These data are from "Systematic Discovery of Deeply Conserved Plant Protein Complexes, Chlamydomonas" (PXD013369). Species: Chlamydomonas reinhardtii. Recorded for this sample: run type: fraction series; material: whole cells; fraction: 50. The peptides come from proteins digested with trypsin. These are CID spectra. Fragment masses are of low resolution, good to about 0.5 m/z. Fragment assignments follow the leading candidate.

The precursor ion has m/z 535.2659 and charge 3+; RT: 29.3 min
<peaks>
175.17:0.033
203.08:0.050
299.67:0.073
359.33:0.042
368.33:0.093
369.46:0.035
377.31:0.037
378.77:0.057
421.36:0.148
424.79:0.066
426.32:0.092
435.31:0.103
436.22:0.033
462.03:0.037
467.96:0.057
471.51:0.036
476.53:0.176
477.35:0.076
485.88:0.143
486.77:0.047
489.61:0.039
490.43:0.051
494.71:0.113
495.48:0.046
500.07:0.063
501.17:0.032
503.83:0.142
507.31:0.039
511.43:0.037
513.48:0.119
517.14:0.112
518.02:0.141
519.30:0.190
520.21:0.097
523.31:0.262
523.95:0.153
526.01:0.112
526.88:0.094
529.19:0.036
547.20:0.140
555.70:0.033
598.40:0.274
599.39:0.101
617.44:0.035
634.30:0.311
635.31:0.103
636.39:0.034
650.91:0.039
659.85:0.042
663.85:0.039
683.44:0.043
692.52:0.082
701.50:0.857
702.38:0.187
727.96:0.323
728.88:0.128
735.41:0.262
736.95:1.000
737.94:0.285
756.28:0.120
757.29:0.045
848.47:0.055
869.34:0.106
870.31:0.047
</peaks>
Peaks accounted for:
y3: 377.31
y5: 547.20
y6: 634.30
y7: 735.41
y7(2+): 368.33
y8: 848.47
y8(2+): 424.79
y10(2+): 518.02
y12(2+): 650.91
y13(2+): 701.50
y14(2+): 736.95
b2: 203.08
b7: 756.28
b7(2+): 378.77
b8: 869.34
b8(2+): 435.31
b9(2+): 485.88
b13(2+): 663.85
y13-H2O(2+): 692.52
y14-H2O(2+): 727.96
b8-H2O(2+): 426.32
y6+i: 635.31
b7+i: 757.29
b8+i: 870.31
Peptide: MATEHGEITSAVVMK - 0.99
Chemical formula: C67H114N18O23S2
Mass error: +0.8 ppm
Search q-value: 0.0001
Precursor neutral mass: 1602.776 Da
Residues the ladder does not order: E4-H5, G6-E7, A11-V12, M14-K15